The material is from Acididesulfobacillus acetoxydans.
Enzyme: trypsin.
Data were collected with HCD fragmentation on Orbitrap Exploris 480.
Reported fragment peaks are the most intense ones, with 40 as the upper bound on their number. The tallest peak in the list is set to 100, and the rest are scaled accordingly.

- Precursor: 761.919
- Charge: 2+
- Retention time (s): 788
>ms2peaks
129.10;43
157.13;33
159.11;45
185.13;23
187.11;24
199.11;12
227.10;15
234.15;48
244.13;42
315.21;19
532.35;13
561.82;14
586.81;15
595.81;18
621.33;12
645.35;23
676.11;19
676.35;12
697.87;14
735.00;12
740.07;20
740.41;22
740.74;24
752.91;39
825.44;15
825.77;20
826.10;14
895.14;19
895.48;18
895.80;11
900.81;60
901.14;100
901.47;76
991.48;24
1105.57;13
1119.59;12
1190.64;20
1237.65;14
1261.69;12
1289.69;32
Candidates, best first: {"AITDTFRADKAVSK": "confident"}
PTMs: none; Chemical formula: C66H111N19O22; Source protein: Multiple sugar-binding periplasmic receptor ChvE (DEACI_0417, A0A8S0WW24); Position in protein: 269-282; Taxon: Acididesulfobacillus acetoxydans; Order not fixed by the main ion series: A1-I2, T5-D9, S13-K14
Matched peaks: 234.15 [y2] | 532.35 [y5] | 561.82 [y10^2] | 1237.65 [y11] | 185.13 [b2] | 991.48 [b9] | 1119.59 [b10] | 1190.64 [b11] | 595.81 [b11^2] | 1289.69 [b12] | 645.35 [b12^2] | 129.10 [y1-18] | 315.21 [y3-18] | 586.81 [b11-18^2] | 157.13 [a2] | 1261.69 [a12] | 752.91 [precursor-18^2]